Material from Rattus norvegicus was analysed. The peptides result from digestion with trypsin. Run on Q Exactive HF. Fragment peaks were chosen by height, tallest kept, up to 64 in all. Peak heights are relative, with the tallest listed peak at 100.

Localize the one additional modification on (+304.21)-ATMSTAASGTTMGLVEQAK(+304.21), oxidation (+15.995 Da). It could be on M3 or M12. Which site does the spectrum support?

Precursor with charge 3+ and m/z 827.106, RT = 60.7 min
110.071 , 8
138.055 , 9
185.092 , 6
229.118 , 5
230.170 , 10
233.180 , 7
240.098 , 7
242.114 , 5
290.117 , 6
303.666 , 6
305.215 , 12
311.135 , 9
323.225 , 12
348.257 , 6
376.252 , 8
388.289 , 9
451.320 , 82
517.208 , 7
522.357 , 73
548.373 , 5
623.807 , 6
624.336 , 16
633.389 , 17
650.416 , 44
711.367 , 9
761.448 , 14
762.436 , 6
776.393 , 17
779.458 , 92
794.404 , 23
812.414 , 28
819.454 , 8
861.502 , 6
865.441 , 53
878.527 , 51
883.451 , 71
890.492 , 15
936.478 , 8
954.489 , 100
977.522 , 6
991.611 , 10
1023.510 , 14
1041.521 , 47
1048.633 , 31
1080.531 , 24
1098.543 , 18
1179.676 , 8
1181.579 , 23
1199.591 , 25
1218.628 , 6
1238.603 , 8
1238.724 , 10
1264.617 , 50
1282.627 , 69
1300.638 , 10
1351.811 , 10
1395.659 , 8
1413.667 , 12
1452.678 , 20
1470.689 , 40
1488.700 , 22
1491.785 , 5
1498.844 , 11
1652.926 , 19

There is a fit between b6 at 883.451, b7 at 954.489 and b8 at 1041.521 and M3, and none between b6 at 883.451, b7 at 954.489 and b8 at 1041.521 and M12. So it is M3: (+304.21)-ATM(+15.99)STAASGTTMGLVEQAK(+304.21).

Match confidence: high
Peak assignments:
mz,ion
954.49,b7
779.46,y4
451.32,y1
522.36,y2
883.45,b6
1282.63,b11-H2O
865.44,b6-H2O
878.53,y5
1041.52,b8
650.42,y3
1470.69,b13-H2O
1048.63,y7
812.41,b5
1199.59,b10
1080.53,b9-H2O
794.40,b5-H2O
1181.58,b10-H2O
1488.70,b13
1098.54,b9
633.39,y3-NH3
624.34,b3
890.49,b7-CH4SO
761.45,y4-H2O
1023.51,b8-H2O
305.22,cleaved tag
1413.67,b12-H2O
991.61,y6
1300.64,b11
711.37,b4
1179.68,y8
819.45,b6-CH4SO
376.25,b1
936.48,b7-H2O
348.26,a1
290.12,internal TMG
977.52,b8-CH4SO
861.50,y5-NH3
762.44,y4-NH3
229.12,internal VE